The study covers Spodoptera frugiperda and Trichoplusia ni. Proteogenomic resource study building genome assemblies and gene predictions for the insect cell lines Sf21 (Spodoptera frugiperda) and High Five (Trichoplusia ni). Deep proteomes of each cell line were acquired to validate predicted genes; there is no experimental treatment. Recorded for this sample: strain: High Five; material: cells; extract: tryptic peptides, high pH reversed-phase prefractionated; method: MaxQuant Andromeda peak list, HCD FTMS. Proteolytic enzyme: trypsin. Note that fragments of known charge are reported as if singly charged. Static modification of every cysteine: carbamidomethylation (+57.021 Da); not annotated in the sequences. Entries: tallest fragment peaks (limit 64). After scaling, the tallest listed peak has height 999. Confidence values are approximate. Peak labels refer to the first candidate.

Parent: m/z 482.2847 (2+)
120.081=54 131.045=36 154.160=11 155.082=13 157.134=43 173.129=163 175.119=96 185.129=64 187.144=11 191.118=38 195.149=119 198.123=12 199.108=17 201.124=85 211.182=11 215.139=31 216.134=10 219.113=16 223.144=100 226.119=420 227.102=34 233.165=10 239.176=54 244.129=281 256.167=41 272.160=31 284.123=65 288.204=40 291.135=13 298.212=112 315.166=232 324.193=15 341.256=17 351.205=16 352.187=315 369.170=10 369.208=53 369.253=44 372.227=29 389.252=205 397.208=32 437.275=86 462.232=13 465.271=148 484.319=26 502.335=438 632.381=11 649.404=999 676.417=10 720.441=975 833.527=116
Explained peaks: 175.119 y1 +R; 288.204 y2 +L; 389.252 y3 +T; 502.335 y4 +L; 649.404 y5 +F; 720.441 y6 +A; 833.527 y7 +L; 131.045 b1 +[+43.0058]-S; 244.129 b2 +L; 315.166 b3 +A; 462.232 b4 +F; 372.227 y3-NH3; 484.319 y4-H2O; 632.381 y5-NH3; 226.119 b2-H2O; 216.134 a2; 157.134 internal LA-CO; 185.129 internal LA; 187.144 internal LT-CO; 191.118 internal AF-CO; 215.139 internal LT; 219.113 internal AF; 120.081 imm F
First choice: [+43.0058]-SLAFLTLR
P(correct): 90%
PTMs: carbamylation on the N-terminus
Calculated monoisotopic mass: 962.5549 Da
Matched intensity: 72%
Cleavages seen: 7 of 7
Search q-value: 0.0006
Source protein: Asparagine--tRNA ligase, cytoplasmic (LOC113503013, A0A7E5WIQ6)
Organism: Trichoplusia ni
Residues whose order the peaks leave open: none